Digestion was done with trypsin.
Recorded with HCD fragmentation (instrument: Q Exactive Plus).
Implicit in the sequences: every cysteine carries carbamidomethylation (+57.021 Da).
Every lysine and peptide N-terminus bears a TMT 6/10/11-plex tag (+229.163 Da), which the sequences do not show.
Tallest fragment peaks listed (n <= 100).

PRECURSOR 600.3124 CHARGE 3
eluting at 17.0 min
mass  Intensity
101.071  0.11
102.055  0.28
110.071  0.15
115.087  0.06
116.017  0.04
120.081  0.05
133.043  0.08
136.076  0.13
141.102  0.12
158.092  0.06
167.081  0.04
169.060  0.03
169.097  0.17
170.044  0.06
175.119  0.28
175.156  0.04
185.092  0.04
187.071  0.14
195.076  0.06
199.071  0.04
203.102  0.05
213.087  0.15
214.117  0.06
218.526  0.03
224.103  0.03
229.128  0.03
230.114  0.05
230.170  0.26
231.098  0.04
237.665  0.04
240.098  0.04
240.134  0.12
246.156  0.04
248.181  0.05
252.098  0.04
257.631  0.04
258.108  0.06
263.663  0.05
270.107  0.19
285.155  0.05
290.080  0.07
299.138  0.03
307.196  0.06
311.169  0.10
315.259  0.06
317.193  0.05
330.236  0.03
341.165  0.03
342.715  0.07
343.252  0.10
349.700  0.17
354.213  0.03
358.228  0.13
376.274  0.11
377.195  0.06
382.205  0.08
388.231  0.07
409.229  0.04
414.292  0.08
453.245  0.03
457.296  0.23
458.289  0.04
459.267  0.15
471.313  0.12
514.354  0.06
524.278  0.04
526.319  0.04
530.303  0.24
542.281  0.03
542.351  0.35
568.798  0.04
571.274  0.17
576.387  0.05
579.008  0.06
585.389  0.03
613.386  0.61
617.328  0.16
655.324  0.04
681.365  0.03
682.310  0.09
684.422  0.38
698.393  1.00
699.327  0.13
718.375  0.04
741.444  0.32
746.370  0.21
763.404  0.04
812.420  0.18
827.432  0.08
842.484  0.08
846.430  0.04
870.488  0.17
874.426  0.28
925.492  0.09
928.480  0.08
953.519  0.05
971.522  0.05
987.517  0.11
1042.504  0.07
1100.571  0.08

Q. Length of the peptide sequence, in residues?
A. It contains 13 residues.

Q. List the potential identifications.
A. QVCEQLIQGHMAR - 99%

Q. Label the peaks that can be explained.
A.
101.071 → imm Q
102.055 → imm E
110.071 → imm H
133.043 → imm C(cam)
158.092 → y1-NH3
175.119 → y1
229.128 → y2-NH3
230.170 → tag ion
246.156 → y2
257.631 → y4++
330.236 → a1
358.228 → b1
377.195 → y3
457.296 → b2
571.274 → y5
617.328 → b3
682.310 → y6-NH3
699.327 → y6
718.375 → a4
746.370 → b4
812.420 → y7
846.430 → a5
874.426 → b5
925.492 → y8
987.517 → b6